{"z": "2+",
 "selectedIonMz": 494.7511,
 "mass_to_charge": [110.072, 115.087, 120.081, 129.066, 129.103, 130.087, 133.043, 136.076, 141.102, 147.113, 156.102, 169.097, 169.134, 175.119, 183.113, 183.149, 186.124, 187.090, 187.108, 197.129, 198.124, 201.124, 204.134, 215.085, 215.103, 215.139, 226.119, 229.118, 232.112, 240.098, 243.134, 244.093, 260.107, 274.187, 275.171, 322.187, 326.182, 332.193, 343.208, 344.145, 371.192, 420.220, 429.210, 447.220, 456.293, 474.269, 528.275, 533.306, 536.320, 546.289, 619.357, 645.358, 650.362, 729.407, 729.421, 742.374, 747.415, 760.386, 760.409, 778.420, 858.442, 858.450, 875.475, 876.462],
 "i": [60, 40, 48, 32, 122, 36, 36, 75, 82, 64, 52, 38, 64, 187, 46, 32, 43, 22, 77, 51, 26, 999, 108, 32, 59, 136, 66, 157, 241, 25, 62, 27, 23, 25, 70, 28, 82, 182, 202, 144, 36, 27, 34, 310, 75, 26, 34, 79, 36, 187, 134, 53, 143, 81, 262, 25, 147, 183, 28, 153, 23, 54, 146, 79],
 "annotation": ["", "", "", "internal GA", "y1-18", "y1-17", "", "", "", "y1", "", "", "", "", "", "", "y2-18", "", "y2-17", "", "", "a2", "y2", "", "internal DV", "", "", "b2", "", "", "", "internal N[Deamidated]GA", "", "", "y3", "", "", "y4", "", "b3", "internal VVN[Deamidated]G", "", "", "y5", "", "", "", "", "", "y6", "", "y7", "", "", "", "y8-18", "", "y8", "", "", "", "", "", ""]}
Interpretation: DIDVVN[Deamidated]GAGK, probability 99%
PTMs: deamidation on N6; Calculated mass: 987.4873 Da; Precursor error: +0.4 ppm; Intensity explained: 47%; Bonds covered: 8 of 9; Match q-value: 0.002; Measured neutral mass: 987.488 Da; Residues the ladder does not order: D1-I2

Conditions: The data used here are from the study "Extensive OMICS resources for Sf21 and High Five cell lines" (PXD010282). The study's record names Spodoptera frugiperda and Trichoplusia ni. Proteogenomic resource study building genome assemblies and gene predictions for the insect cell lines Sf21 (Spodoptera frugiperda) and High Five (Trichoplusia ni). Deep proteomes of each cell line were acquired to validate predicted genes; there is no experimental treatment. Proteolysis was carried out with trypsin. The software merged each recognised isotope cluster into one peak at charge 1.